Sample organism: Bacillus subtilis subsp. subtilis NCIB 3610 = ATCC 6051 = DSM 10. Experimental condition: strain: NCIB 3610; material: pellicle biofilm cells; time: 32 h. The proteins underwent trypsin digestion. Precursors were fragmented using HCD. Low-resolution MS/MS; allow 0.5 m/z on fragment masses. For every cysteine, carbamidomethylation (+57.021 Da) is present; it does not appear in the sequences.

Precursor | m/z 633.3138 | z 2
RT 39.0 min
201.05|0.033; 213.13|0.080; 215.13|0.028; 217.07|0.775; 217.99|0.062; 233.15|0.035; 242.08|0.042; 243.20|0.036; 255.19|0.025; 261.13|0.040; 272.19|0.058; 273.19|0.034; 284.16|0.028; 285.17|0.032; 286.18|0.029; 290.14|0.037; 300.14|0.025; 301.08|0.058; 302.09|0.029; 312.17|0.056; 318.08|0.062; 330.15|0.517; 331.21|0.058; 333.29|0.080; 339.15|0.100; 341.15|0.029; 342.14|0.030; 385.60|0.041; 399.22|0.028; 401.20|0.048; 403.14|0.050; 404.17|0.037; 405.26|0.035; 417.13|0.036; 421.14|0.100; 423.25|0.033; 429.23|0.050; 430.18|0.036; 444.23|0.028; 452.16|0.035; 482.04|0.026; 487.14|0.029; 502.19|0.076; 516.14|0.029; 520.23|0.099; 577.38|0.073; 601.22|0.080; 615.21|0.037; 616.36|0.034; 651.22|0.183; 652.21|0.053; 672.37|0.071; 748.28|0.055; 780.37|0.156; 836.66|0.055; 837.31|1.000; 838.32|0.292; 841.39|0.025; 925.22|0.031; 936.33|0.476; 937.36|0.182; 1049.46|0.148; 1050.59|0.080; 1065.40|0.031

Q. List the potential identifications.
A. EAESTFVVMPR (99%)

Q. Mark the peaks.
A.
b3	330.15
y8	936.33
y8 isotope	937.36
y5	601.22
y4	502.19
y2	272.19
b3-18	312.17
y6	748.28
y3	403.14
b4	417.13
b2	201.05
y9	1065.40
b4-18	399.22

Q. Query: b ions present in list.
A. b2, b3 and b4.

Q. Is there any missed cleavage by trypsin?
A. Zero missed sites.

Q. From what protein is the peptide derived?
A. Probable ATP-dependent helicase YpvA (ypvA, P50831), residues 395 to 405.